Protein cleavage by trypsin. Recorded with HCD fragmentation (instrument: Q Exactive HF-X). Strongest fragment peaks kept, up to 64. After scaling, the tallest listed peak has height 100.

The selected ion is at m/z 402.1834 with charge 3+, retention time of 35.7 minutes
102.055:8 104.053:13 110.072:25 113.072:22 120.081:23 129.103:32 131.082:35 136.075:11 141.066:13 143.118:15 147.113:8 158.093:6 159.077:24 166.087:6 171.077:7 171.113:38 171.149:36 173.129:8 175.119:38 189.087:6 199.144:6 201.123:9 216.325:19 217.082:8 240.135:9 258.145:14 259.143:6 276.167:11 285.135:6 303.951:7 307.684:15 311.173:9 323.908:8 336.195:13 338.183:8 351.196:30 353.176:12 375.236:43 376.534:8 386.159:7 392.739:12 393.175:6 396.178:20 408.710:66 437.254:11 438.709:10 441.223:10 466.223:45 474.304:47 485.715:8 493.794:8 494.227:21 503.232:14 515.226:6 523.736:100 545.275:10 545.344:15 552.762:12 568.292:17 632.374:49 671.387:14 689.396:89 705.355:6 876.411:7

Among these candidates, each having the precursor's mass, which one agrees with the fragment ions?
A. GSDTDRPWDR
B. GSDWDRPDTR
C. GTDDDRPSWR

C fits best. The counts of b and y ions that match are 1 for A, 2 for B and 6 for C.

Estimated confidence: high
Fragment ions: {"131.082": "a2", "141.066": "b2-H2O", "158.093": "y1-NH3", "159.077": "b2", "175.119": "y1", "351.196": "y5++", "396.178": "precursor-H2O+++", "408.710": "y6++", "466.223": "y7++", "515.226": "y8-NH3++", "523.736": "y8++"}
Further peaks fit a co-eluting peptide: LGSAVVTR/2 at m/z 401.74, with b2 171.113, b3 258.145, y2 276.167, y3 375.236, y4 474.304, y5 545.344, y6 632.374, y7 689.396